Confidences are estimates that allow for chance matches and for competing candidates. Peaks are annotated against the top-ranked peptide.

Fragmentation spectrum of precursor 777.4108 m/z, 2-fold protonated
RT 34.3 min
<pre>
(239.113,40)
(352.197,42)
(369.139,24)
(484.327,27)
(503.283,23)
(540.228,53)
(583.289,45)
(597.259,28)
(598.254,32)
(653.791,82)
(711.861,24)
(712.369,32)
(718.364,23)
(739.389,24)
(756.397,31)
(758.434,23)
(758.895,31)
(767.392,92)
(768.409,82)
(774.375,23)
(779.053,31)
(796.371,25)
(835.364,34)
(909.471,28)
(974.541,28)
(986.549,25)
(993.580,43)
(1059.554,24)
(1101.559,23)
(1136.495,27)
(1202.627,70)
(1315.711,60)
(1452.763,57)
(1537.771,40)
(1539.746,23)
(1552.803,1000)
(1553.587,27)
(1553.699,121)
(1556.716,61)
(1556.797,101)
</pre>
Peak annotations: 758.434 = y7, 1101.559 = y10, 1202.627 = y11, 1315.711 = y12, 1452.763 = y13, 239.113 = b2, 352.197 = b3, 796.371 = b7, 909.471 = b8, 583.289 = b11^2, 711.861 = b13^2, 718.364 = y13-17^2, 768.409 = parent-18^2, 712.369 = b13^2 13C
Best hit: THLTEDVINAAEKL, probability 0.98
Modified residues: none
Molecular formula: C67H112N18O24
Calculated monoisotopic mass: 1552.8097 Da
Precursor mass error: -1.7 ppm
Share of listed intensity explained: 22%
Bonds covered: 8 of 13
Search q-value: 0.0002
Protein match: D-3-phosphoglycerate dehydrogenase (serA, P0A9T2)
Protein's organism: Escherichia coli
Neutral mass: 1552.807 Da
Termini: one end was not made by the enzyme

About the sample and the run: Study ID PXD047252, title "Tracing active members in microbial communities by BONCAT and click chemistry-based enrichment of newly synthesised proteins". Species listed for the study: Saccharomyces cerevisiae and Escherichia coli str. K-12 substr. W3110. Sample conditions: extract: newly synthesised protein eluate (amino acid-blocked streptavidin beads). Digest: trypsin. Acquisition was done on Bruker Daltonics timsTOF series.